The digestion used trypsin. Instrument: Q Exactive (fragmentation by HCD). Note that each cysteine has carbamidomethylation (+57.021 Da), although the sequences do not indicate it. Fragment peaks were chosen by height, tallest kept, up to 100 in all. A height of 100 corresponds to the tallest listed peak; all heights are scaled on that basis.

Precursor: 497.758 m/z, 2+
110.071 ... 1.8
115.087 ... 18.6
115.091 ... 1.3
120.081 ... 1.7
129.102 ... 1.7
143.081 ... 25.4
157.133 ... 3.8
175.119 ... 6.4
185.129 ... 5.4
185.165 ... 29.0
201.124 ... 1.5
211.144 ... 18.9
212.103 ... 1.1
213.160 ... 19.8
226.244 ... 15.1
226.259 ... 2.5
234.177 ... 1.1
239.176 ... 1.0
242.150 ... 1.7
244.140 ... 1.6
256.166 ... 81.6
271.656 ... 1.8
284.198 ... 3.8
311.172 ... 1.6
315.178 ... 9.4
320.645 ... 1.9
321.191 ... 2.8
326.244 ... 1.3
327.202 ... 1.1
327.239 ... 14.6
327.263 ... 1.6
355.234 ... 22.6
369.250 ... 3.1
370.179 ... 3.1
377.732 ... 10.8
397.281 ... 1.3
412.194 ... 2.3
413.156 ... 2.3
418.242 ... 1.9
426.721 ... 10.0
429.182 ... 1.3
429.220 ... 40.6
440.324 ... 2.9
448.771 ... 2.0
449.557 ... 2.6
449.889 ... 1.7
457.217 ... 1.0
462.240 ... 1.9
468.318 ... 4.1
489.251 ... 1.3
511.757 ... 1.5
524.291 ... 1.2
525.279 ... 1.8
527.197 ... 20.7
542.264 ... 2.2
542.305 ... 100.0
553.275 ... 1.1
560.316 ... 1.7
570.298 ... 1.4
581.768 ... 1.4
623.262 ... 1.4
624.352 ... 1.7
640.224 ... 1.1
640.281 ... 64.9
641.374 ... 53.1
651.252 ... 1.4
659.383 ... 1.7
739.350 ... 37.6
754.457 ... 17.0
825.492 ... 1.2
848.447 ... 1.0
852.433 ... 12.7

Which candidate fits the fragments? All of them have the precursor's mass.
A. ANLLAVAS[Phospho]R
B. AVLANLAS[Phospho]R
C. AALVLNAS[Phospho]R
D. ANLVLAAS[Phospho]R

Candidate C, AALVLNAS[Phospho]R.

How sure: 99%
Ion assignments: 115.087: a2 | 143.081: b2 | 157.133: int(AL-28) | 175.119: y1 | 185.129: int(AL) | 185.165: int(LV-28) | 213.160: int(LV) | 244.140: y2-98 | 256.166: b3 | 271.656: y5-98(2+) | 284.198: int(ALV) | 315.178: y3-98 | 320.645: y5(2+) | 321.191: y6-98(2+) | 326.244: int(LVL) | 327.202: int(VLN) | 327.239: a4 | 355.234: b4 | 370.179: y6(2+) | 377.732: y7-98(2+) | 397.281: int(ALVL) | 413.156: y3 | 426.721: y7(2+) | 429.220: y4-98 | 440.324: a5 | 448.771: parent-98(2+) | 462.240: y8(2+) | 468.318: b5 | 527.197: y4 | 542.305: y5-98 | 640.281: y5 | 641.374: y6-98 | 739.350: y6 | 754.457: y7-98 | 825.492: y8-98 | 852.433: y7